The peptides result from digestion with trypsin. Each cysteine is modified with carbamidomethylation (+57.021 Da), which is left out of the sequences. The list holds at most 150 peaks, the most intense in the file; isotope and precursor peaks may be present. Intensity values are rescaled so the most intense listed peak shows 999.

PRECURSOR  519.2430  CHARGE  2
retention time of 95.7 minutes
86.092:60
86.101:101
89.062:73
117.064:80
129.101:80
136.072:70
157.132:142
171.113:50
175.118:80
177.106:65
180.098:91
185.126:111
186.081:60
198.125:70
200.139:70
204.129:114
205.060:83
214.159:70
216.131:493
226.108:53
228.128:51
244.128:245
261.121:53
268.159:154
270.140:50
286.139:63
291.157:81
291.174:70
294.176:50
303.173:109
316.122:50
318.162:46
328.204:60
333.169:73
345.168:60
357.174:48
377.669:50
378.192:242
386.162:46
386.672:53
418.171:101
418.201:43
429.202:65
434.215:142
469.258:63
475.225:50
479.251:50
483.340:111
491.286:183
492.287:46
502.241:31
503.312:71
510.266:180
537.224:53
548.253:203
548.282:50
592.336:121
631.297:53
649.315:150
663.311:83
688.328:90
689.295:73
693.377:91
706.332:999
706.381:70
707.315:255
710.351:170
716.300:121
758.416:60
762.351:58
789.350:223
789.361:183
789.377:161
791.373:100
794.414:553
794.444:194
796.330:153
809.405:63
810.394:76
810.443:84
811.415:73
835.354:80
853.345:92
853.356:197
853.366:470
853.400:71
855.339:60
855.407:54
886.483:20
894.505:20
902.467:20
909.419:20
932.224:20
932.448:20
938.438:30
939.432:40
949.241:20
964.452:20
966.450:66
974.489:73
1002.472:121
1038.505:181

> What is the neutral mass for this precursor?
Evaluating 2 × (m/z − 1.00728) gives 1036.471 Da.

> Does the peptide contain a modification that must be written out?
Yes, the following: oxidation on M3.

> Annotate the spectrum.
175.118: y1+; 303.173: y2+; 434.215: y3+; 548.253: y4+; 649.315: y5+; 706.332: y6+; 853.366: y7+; 966.450: y8+; 185.126: b2+; 631.297: y5-H2O+; 688.328: y6-H2O+; 689.295: y6-NH3+; 789.361: y7-CH4SO+; 835.354: y7-H2O+; 418.171: y7-H2O++; 157.132: a2+

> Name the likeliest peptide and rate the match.
1) ALM[Oxidation]GTNMQR (99%)

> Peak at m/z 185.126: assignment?
At m/z 185.126: b2+, corresponding to the first 2 residues (AL), charge 1+.

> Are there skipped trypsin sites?
No site was missed.